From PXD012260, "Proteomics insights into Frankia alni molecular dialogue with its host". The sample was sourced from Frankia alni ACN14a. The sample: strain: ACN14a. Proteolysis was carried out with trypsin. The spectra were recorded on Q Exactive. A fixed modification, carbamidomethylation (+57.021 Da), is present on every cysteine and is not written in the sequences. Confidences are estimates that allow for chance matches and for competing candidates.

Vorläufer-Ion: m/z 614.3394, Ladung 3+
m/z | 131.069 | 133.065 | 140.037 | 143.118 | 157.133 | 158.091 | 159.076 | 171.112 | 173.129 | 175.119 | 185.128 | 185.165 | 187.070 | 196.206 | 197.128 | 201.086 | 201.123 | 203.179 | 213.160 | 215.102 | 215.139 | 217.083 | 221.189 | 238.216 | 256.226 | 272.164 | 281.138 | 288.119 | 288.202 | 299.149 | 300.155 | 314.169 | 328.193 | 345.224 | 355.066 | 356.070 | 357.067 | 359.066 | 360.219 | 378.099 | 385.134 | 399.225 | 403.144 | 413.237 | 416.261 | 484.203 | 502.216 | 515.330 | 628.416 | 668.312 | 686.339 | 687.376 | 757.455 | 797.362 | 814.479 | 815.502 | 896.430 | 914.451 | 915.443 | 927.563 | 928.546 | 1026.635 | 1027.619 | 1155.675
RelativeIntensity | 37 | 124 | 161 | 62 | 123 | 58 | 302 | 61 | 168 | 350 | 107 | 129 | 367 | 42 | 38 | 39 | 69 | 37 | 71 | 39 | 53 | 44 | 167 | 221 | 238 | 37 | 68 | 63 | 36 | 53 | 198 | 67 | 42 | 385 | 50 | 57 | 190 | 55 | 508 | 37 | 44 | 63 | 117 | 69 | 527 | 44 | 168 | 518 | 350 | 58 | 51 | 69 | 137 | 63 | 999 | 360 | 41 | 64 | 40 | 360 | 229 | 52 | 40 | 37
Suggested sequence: DATDVLAEVLGELVAGLR, 99%
Mods: none
Calculated mass: 1839.9942 Da
Backbone bonds with an ion: 15 of 17
Protein: Multifunctional fusion protein (glyQS, Q0RP65)
Residues whose order the peaks leave open: D1-A2, L6-A7
Annotation:
LG-CO internal	143.118
LA-CO internal	157.133
y1-NH3	158.091
a2	159.076
LG internal	171.112
y1	175.119
LA internal	185.128
VL-CO internal	185.165
b2	187.070
AE internal	201.086
VL internal	213.160
DV internal	215.102
TD internal	217.083
b3	288.119
y2	288.202
AEV internal	300.155
LAE internal	314.169
y3-NH3	328.193
y3	345.224
b4-H2O	385.134
y8-NH3^2	399.225
b4	403.144
VLAE internal	413.237
y4	416.261
b5-H2O	484.203
b5	502.216
y5	515.330
y6	628.416
b7	686.339
y7	757.455
b8-H2O	797.362
y8	814.479
b9-H2O	896.430
b9	914.451
y9	927.563
y10	1026.635
y11	1155.675